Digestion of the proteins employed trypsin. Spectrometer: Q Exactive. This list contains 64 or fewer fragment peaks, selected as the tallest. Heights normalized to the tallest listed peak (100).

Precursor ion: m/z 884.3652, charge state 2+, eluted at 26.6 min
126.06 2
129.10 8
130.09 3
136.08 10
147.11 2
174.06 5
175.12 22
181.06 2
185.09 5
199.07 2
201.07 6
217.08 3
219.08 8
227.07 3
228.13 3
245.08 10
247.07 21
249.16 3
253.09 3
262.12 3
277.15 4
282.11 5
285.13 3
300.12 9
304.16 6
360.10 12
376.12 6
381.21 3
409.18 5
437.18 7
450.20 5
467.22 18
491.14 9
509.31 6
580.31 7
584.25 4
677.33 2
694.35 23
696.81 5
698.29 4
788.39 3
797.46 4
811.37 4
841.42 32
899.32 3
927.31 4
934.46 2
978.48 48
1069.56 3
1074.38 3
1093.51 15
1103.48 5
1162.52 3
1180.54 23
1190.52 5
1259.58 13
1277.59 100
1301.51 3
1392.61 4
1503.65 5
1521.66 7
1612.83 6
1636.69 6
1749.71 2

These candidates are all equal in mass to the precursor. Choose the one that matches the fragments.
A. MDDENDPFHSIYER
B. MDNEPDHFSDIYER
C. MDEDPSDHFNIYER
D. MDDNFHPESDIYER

It's C: MDEDPSDHFNIYER.

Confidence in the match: firm
Ion assignments:
mz,ion
136.08,imm Y
175.12,y1+
185.09,int(PS)
217.08,int(DE-CO)
219.08,a2+
227.07,int(DE-H2O)
228.13,int(NI)
245.08,int(DE)
247.07,b2+
249.16,int(IY-CO)
253.09,int(DH)
262.12,int(FN)
277.15,int(IY)
282.11,int(DPS-H2O)
285.13,int(HF)
300.12,int(DPS)
304.16,y2+
360.10,int(DED)
376.12,b3+
437.18,int(PSDH)
450.20,y3-NH3+
467.22,y3+
491.14,b4+
580.31,y4+
584.25,int(PSDHF)
677.33,y5-NH3+
694.35,y5+
696.81,y11++
698.29,int(PSDHFN)
841.42,y6+
899.32,a8+
927.31,b8+
978.48,y7+
1074.38,b9+
1093.51,y8+
1162.52,y9-H2O+
1180.54,y9+
1259.58,y10-H2O+
1277.59,y10+
1301.51,b11+
1392.61,y11+
1503.65,y12-H2O+
1521.66,y12+
1636.69,y13+